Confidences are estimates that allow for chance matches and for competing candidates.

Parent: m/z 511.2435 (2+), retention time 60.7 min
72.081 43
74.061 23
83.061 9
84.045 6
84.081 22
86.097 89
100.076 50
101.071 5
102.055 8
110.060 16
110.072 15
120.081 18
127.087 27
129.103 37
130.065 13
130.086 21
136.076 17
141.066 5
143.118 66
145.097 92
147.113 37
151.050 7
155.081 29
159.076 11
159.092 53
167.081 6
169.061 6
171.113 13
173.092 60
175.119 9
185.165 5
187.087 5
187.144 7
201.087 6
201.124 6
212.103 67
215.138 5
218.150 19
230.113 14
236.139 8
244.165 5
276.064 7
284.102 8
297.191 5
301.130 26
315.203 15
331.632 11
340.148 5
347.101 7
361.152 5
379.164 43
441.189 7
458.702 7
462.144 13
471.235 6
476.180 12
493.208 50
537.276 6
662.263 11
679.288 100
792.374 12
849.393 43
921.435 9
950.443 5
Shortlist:
#1 ATGIWN[Deamidated]C[Carbamidomethyl]AK, moderate
Neutral mass: 1020.472 Da
Fragment matches:
immonium T 74.061
immonium K-17 84.081
immonium L/I 86.097
y1-18 129.103
y1-17 130.086
TG-18 internal 141.066
GI-28 internal 143.118
a2 145.097
y1 147.113
b2-18 155.081
TG internal 159.076
immonium W 159.092
GI internal 171.113
b2 173.092
y2-17 201.124
b3-18 212.103
y2 218.150
b3 230.113
N[Deamidated]C[Carbamidomethyl] internal 276.064
y5-17(2+) 331.632
y5(2+) 340.148
N[Deamidated]C[Carbamidomethyl]A internal 347.101
y3-17 361.152
WN[Deamidated]C[Carbamidomethyl] internal 462.144
y4-17 476.180
y4 493.208
y5-17 662.263
y5 679.288
y6 792.374
y7 849.393
y8 950.443

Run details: Species in the dataset: Caenorhabditis elegans and Homo sapiens. Digestion enzyme: trypsin. Run on Q Exactive HF, fragmented with HCD.